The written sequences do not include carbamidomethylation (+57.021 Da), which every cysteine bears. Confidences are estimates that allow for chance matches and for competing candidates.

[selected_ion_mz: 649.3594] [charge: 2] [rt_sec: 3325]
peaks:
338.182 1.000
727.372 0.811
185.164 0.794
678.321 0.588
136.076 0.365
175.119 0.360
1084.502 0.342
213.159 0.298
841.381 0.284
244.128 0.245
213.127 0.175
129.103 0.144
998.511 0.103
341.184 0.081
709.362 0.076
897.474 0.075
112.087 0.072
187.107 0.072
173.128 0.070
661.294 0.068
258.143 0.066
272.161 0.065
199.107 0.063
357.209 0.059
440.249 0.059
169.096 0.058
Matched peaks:
175.119 → y1 +R
727.372 → y7
897.474 → y9 +GI
998.511 → y10 +T
187.107 → b2 +VS
709.362 → y7-H2O
169.096 → b2-H2O
440.249 → b5-H2O
272.161 → int ITG
112.087 → imm. R-NH3
Ranking:
- VSITGIPAGTPER (0.90)
Modified residues: none; Chemical formula: C56H96N16O19; Backbone bonds with an ion: 5 of 12; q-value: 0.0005
Probably mixed in: VLSGVYPAGDYR, charge 2, m/z 648.83; its peaks: b2 213.159, y2 338.182, b4 357.209, y6 678.321, y7 841.381, y10 1084.502

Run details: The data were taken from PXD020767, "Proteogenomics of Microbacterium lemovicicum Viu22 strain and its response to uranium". Organism(s): Microbacterium sp. LEw-1055. Sample details: strain: Viu22. The digesting enzyme was trypsin. Acquired on Q Exactive HF.